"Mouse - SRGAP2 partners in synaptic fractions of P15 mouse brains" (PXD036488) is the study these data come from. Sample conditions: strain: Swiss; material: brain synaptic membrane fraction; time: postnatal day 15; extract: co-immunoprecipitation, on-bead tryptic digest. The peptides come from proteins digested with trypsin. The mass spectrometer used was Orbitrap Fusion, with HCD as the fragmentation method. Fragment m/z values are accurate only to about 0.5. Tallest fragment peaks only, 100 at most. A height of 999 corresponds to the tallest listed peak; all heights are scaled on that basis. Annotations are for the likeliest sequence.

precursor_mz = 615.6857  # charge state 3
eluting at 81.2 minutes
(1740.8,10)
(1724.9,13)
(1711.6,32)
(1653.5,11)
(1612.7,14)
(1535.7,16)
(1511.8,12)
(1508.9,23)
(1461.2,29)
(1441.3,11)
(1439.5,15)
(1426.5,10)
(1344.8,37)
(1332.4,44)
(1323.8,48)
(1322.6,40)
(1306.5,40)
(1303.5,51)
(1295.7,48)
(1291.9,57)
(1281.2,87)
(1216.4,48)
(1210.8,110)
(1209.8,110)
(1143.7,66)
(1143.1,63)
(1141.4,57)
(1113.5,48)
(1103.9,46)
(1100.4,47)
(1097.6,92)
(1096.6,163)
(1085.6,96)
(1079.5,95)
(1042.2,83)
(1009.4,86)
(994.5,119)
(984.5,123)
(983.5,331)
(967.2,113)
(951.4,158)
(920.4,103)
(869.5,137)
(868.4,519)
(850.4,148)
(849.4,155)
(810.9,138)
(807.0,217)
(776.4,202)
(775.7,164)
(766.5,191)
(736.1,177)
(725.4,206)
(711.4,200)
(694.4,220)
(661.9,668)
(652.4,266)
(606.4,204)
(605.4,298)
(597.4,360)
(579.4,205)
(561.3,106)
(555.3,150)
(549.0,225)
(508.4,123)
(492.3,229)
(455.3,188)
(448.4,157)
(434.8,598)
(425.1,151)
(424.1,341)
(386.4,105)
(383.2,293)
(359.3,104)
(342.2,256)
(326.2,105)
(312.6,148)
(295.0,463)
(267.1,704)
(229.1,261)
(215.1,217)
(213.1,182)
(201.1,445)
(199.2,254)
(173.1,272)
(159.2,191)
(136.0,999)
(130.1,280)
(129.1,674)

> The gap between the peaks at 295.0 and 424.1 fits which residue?
A gap of 129.1 fits glutamate (E), residue mass 129.0.

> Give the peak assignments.
359.3 y3 | 312.6 y5(2+) | 386.4 y6(2+) | 868.4 y7 | 434.8 y7(2+) | 983.5 y8 | 492.3 y8(2+) | 1096.6 y9 | 549.0 y9(2+) | 1209.8 y10 | 605.4 y10(2+) | 1322.6 y11 | 661.9 y11(2+) | 711.4 y12(2+) | 776.4 y13(2+) | 849.4 y14(2+) | 295.0 b2 | 424.1 b3 | 342.2 y3-17 | 1079.5 y9-17 | 267.1 a2 | 869.5 y7 M+1 | 984.5 y8 M+1 | 1097.6 y9 M+1

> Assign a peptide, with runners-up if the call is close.
FFEVILIDPFHKAIR [99%]

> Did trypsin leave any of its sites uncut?
The missed-cleavage count is 1, with no cut after K12.

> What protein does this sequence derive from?
Large ribosomal subunit protein eL15 (Rpl15, Q9CZM2), residues 129 to 143.